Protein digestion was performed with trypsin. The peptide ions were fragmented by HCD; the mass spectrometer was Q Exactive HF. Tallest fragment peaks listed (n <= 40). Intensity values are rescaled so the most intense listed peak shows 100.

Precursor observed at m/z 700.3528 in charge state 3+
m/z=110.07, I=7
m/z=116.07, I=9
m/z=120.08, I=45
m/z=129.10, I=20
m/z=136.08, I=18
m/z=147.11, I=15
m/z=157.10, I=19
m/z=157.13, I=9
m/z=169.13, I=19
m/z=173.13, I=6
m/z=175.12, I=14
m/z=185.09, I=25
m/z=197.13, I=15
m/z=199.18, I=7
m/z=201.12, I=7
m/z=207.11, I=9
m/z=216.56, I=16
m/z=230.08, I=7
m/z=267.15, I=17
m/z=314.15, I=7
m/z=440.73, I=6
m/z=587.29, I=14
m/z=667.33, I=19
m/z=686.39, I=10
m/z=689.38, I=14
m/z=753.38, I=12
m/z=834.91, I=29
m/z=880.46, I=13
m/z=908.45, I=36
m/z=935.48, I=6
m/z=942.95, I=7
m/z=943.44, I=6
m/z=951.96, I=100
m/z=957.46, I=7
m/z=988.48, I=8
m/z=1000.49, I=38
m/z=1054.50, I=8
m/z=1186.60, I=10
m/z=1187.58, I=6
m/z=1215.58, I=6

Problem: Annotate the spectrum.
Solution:
| m/z | ion |
|---|---|
| 120.08 | imm(F) |
| 136.08 | imm(Y) |
| 157.10 | PS-CO internal |
| 169.13 | a_2 |
| 175.12 | y_1 |
| 185.09 | PS internal |
| 197.13 | b_2 |
| 667.33 | y_16³⁺ |
| 689.38 | y_5 |
| 753.38 | y_12²⁺ |
| 834.91 | y_13²⁺ |
| 908.45 | y_14²⁺ |
| 942.95 | y_15-H2O²⁺ |
| 943.44 | y_15-NH3²⁺ |
| 951.96 | y_15²⁺ |
| 1000.49 | y_16²⁺ |
| 1186.60 | y_10 |

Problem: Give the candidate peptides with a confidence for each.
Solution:
#1 VPSFYYRPTPSDC(+57.02)QLLR 99%